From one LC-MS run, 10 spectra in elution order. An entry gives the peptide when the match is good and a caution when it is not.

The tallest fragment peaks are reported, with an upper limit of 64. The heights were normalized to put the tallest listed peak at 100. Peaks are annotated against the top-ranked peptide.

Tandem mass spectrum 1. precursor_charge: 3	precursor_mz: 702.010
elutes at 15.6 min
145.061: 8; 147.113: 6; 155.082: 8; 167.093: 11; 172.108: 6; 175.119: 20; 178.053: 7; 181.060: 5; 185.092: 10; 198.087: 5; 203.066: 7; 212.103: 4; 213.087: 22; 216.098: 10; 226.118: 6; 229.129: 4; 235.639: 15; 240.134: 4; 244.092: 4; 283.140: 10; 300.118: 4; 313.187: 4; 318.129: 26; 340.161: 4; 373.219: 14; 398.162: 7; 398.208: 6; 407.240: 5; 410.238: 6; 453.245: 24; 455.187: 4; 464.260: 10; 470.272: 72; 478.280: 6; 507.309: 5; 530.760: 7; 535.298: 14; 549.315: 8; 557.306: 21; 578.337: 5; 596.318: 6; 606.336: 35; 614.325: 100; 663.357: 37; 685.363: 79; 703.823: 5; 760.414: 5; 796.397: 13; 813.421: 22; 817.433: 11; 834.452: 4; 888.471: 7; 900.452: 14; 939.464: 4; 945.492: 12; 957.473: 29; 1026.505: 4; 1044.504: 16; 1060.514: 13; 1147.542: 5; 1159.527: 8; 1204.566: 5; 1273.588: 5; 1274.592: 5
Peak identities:
int(SG) 145.061
int(GP) 155.082
y1 175.119
int(SP) 185.092
int(SQ-H2O) 198.087
int(DS) 203.066
int(GPG) 212.103
int(SQ) 216.098
int(AGP) 226.118
y4²⁺ 235.639
int(QD) 244.092
int(PGQ) 283.140
int(GPGQ) 340.161
y3 373.219
y8-H2O²⁺ 398.208
y4-NH3 453.245
b4 464.260
y4 470.272
b11²⁺ 530.760
b5 535.298
y5 557.306
a6 578.337
y6-H2O 596.318
b6 606.336
y6 614.325
b7 663.357
y7 685.363
b8 760.414
y8-NH3 796.397
y8 813.421
b9 817.433
y9 900.452
y10-H2O 939.464
b10 945.492
y10 957.473
y11 1044.504
b11 1060.514
b12 1147.542
y12 1159.527
b13 1204.566
b14-H2O 1273.588
b14-H2O isotope 1274.592
Interpretation: [+57.0215]-GLVHAAGPGQDSGSQAGSPPTR [uncertain]; alternatively GLVH[+57.0215]AAGPGQDSGSQAGSPPTR [outside chance]
The peaks do not settle the modification site.

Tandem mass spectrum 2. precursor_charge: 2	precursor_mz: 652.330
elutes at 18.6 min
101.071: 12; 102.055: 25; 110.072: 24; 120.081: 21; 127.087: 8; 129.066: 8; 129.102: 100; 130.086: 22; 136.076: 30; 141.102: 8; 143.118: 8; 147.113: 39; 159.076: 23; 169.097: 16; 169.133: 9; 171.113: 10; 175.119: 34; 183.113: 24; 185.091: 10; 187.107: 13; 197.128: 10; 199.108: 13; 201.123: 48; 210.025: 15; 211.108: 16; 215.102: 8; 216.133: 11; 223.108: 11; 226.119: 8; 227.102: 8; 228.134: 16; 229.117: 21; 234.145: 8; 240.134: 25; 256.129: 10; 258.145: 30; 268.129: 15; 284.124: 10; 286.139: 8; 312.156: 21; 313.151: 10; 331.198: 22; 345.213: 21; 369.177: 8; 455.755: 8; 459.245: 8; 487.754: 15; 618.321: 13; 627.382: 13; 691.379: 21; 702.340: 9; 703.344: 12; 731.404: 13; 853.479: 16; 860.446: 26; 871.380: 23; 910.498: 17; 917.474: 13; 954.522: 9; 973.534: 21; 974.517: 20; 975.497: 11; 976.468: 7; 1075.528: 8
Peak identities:
imm. Q 101.071
imm. E 102.055
y1-H2O 129.102
y1-NH3 130.086
y1 147.113
a1 159.076
a2 258.145
b2-H2O 268.129
b2 286.139
b3-H2O 369.177
y8²⁺ 459.245
y6-CH4SO 627.382
y6 691.379
y8-CH4SO 853.479
y8 917.474
y9-CH4SO 954.522
Interpretation: E[+57.0215]VTPEGLQM[+15.9949]VK [outside chance]; alternatively [+57.0215]-EVTPEGLQM[+15.9949]VK [outside chance]
The peaks do not settle the modification site.

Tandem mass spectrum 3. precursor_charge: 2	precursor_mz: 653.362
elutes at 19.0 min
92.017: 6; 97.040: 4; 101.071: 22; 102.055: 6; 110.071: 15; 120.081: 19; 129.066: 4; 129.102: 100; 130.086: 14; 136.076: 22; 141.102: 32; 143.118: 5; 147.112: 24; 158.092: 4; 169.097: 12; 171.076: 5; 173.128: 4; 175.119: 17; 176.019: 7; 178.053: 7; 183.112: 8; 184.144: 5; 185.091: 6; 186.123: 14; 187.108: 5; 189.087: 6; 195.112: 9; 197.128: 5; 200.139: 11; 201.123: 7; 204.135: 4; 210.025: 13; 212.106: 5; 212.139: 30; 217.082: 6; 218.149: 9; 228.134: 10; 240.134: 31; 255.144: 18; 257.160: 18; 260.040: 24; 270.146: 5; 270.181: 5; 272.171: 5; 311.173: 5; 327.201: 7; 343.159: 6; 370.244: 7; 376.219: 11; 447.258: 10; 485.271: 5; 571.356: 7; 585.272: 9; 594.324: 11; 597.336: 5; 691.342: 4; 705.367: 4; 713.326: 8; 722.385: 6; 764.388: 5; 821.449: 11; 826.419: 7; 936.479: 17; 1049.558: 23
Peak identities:
a1 101.071
imm. F 120.081
b1 129.066
y1-H2O 129.102
y1-NH3 130.086
y1 147.112
y2-H2O 200.139
y2-NH3 201.123
y2 218.149
b2-NH3 240.134
b2 257.160
int(DVQ) 343.159
b3 370.244
y4 376.219
y5 447.258
b4 485.271
y6 594.324
y7 722.385
y8 821.449
y9 936.479
y10 1049.558
Interpretation: [+57.0215]-AKLDVQFAGTAK [favoured]

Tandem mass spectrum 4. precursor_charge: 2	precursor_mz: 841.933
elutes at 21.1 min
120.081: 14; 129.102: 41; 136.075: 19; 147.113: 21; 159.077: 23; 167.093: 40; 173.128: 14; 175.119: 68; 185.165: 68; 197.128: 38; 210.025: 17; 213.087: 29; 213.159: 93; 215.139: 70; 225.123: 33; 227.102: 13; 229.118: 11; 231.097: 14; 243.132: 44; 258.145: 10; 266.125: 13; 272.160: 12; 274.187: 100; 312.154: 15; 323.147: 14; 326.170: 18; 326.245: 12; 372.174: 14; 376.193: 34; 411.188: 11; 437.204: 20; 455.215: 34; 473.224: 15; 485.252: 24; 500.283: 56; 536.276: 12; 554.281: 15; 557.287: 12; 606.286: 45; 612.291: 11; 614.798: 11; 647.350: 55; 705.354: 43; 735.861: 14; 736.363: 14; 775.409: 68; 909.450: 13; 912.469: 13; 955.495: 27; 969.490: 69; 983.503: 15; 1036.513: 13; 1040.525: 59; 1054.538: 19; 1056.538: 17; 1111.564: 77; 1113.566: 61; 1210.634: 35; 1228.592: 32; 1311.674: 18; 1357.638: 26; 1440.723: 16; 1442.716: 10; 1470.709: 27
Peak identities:
imm. F 120.081
y1 175.119
int(ET-H2O) 213.087
a2 215.139
b2-H2O 225.123
int(PE) 227.102
int(EV) 229.118
int(ET) 231.097
b2 243.132
int(AH[+57.0215]) 266.125
int(TVA) 272.160
y2 274.187
int(H[+57.0215]Q) 323.147
int(PEV) 326.170
b3 372.174
b4-H2O 455.215
b4 473.224
y7²⁺ 485.252
y4 500.283
b5-H2O 554.281
y5 647.350
y6 775.409
y7 969.490
b9 1036.513
y8 1040.525
y9 1111.564
y10 1210.634
y11 1311.674
y12 1440.723
Interpretation: ELETVAAH[+57.0215]QFPEVR [probable]
Monoisotopic mass: 1681.8424 Da
Protein match: BOS complex subunit NCLN (NCLN, Q969V3)

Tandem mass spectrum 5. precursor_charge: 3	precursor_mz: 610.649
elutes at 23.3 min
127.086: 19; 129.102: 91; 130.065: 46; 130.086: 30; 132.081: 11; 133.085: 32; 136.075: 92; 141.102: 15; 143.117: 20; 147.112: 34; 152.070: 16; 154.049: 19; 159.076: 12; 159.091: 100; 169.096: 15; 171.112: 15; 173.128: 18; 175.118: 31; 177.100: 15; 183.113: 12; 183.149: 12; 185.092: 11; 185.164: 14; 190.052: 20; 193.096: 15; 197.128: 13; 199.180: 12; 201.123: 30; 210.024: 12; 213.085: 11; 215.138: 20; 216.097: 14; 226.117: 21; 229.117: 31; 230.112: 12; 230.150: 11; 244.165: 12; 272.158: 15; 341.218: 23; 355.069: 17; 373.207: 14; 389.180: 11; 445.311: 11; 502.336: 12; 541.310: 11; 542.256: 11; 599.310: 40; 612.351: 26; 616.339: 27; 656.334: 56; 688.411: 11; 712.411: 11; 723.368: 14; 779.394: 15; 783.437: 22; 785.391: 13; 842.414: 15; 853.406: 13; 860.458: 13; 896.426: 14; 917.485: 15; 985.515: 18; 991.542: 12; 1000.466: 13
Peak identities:
y1-H2O 129.102
y1-NH3 130.086
y1 147.112
imm. W 159.091
y4 445.311
b4 541.310
b5 656.334
y6 688.411
b6 842.414
b7-NH3 896.426
y8 917.485
Interpretation: [+57.0215]-RIVDDWANDGWGLKK [uncertain]; alternatively RIVD[+57.0215]DWANDGWGLKK [outside chance]
The peaks do not settle the modification site.

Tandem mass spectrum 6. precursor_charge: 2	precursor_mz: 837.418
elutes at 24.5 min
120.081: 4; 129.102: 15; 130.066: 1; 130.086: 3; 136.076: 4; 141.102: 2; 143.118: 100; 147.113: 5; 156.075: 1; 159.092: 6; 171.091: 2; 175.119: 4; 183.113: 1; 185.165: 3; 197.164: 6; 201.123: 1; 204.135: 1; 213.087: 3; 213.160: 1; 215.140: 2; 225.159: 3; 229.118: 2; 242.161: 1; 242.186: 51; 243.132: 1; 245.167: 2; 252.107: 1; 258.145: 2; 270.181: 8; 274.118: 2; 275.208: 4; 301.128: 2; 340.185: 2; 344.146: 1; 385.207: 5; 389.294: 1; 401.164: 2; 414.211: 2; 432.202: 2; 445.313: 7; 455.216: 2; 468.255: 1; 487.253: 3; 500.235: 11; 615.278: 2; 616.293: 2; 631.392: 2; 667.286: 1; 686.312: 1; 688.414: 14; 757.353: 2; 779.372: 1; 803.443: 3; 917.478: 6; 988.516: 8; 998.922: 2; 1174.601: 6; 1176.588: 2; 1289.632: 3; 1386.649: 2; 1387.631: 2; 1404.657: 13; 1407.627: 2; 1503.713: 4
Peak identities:
y1-H2O 129.102
y1-NH3 130.086
a1 143.118
y1 147.113
imm. W 159.092
a2 242.186
b2 270.181
y2 275.208
int(GWG) 301.128
b3 385.207
int(GWGL) 414.211
y4 445.313
b4 500.235
y5 631.392
b5 686.312
y6 688.414
b6 757.353
y7 803.443
y8 917.478
y9 988.516
y10 1174.601
y11 1289.632
y12-H2O 1386.649
y12-NH3 1387.631
y12 1404.657
y13 1503.713
Interpretation: [+57.0215]-IVDDWANDGWGLKK [favoured]

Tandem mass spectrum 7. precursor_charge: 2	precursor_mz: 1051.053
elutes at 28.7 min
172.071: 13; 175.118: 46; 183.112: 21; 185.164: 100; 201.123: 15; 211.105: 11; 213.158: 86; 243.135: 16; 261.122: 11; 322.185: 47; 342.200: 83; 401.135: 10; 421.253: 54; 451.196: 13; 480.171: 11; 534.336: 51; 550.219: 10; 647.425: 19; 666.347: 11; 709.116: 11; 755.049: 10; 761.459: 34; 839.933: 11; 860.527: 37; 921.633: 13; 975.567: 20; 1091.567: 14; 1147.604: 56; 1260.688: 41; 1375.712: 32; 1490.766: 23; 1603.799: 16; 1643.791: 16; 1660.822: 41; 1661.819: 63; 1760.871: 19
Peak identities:
int(GN) 172.071
y1 175.118
a2 185.164
b2 213.158
int(IE) 243.135
y2 322.185
b3 342.200
y3 421.253
y4 534.336
y5 647.425
y6 761.459
y7 860.527
y9 1147.604
y10 1260.688
y11 1375.712
y13 1603.799
y14-NH3 1643.791
y14 1660.822
y14 isotope 1661.819
Interpretation: VIEVGNNDID[+57.0215]DVNIIVFR [favoured]

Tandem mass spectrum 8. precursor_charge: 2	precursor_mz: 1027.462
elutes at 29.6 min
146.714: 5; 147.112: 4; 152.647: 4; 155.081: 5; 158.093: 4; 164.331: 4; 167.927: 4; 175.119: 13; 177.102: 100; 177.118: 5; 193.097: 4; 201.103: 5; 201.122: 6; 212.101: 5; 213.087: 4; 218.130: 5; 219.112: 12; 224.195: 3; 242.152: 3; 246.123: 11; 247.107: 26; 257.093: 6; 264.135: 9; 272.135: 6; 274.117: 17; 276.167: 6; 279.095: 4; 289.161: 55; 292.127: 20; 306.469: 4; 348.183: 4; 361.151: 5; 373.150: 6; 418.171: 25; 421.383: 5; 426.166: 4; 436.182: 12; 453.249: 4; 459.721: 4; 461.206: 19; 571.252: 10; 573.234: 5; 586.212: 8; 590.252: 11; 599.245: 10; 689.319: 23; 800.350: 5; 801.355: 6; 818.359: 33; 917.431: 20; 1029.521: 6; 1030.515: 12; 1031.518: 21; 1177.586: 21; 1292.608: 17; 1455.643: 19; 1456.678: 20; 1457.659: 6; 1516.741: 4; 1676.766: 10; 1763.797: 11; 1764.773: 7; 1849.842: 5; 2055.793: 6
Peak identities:
y1-NH3 158.093
y1 175.119
a1 177.102
a2 264.135
y2-NH3 272.135
b2-H2O 274.117
int(YD) 279.095
y2 289.161
b2 292.127
b3-H2O 361.151
b4-H2O 418.171
int(YDF) 426.166
b4 436.182
y4 461.206
a5 571.252
y5 590.252
b5 599.245
y6 689.319
y7-H2O 800.350
y13-NH3²⁺ 801.355
y7 818.359
y8 917.431
y9 1030.515
y10 1177.586
y11 1292.608
Interpretation: [+57.0215]-FSSGYYDFLVEVEGDNR [favoured]

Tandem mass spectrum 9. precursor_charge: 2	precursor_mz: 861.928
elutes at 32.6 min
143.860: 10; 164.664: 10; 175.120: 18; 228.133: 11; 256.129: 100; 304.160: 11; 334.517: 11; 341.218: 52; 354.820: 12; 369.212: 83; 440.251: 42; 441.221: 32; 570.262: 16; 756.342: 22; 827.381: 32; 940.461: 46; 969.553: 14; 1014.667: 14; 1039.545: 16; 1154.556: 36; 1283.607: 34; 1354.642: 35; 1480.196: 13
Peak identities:
y1 175.120
a2 228.133
b2 256.129
y2 304.160
a3 341.218
b3 369.212
b4 440.251
y3 441.221
y4 570.262
y5 756.342
y6 827.381
y7 940.461
y8 1039.545
y9 1154.556
y10 1283.607
y11 1354.642
Interpretation: [+27.9949]-INLAEDVLAWEHER [probable]
Monoisotopic mass: 1721.8373 Da
Protein match: BOS complex subunit NCLN (NCLN, Q969V3)

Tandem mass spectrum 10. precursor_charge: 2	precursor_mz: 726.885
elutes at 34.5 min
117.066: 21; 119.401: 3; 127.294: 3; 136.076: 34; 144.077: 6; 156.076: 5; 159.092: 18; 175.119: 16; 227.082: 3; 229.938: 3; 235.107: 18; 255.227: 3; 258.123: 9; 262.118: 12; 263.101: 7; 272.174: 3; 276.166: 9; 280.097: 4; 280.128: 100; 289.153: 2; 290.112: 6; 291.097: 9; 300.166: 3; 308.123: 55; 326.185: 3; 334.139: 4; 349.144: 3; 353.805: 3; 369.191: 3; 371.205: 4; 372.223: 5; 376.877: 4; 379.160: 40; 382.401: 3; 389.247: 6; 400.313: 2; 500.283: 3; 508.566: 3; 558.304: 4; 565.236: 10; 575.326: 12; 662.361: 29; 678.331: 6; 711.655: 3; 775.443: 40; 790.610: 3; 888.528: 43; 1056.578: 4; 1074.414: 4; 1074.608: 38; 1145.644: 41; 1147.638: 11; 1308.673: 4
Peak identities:
a1 117.066
imm. Y 136.076
imm. W 159.092
y1 175.119
int(YA) 235.107
int(AW) 258.123
y2 276.166
a2 280.128
b2-H2O 290.112
b2 308.123
int(AWL) 371.205
y3-NH3 372.223
b3 379.160
y3 389.247
int(WLLS) 500.283
y4-NH3 558.304
b4 565.236
y4 575.326
y5 662.361
y6 775.443
y7 888.528
y8 1074.608
y9 1145.644
Interpretation: [+57.0215]-SYAWLLSWLTR [favoured]

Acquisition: Sample origin: Homo sapiens. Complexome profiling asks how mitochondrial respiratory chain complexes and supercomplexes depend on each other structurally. The sample: run type: fraction series; strain: 143B osteosarcoma-derived cybrid; genotype: lacking mitochondrial MT-CO1 (Cox1); extract: blue-native gel slice, in-gel tryptic digest; fraction: 30. Cleaved with trypsin. Data were collected with HCD fragmentation on Q Exactive.